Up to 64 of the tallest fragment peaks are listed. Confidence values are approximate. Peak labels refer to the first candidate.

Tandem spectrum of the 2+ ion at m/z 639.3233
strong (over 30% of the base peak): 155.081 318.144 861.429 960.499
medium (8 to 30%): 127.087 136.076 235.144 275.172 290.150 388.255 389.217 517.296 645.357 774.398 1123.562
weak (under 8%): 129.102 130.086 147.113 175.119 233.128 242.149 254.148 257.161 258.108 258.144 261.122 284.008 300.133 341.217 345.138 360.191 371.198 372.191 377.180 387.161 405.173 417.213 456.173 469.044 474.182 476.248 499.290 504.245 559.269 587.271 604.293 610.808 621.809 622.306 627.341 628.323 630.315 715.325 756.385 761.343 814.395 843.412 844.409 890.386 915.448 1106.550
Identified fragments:
m/z 147.113: y1
m/z 275.172: y2
m/z 388.255: y3
m/z 517.296: y4
m/z 645.357: y5
m/z 774.398: y6
m/z 861.429: y7
m/z 960.499: y8
m/z 1123.562: y9
m/z 610.808: y10(2+)
m/z 155.081: b2
m/z 318.144: b3
m/z 417.213: b4
m/z 504.245: b5
m/z 761.343: b7
m/z 890.386: b8
m/z 129.102: y1-H2O
m/z 130.086: y1-NH3
m/z 257.161: y2-H2O
m/z 258.144: y2-NH3
m/z 499.290: y4-H2O
m/z 627.341: y5-H2O
m/z 628.323: y5-NH3
m/z 756.385: y6-H2O
m/z 843.412: y7-H2O
m/z 844.409: y7-NH3
m/z 300.133: b3-H2O
m/z 127.087: a2
m/z 290.150: a3
m/z 389.217: a4
m/z 476.248: a5
m/z 630.315: parent-H2O(2+)
m/z 233.128: int. PY-CO
m/z 242.149: int. LQ
m/z 258.108: int. EQ
m/z 261.122: int. PY
m/z 345.138: int. SEQ
m/z 360.191: int. PYV
m/z 474.182: int. SEQE
m/z 136.076: immonium Y
Best candidate: GPYVSEQELQK
Match probability: 99%
Modifications: none | Error: +1.7 ppm | Protein match: Testis-specific serine kinase substrate (TSKS, Q9UJT2) | Protein positions: 312-322 | Protein's organism: Homo sapiens | Residues the ladder does not order: none

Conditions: The origin of the sample is Homo sapiens. Fragmentation: HCD.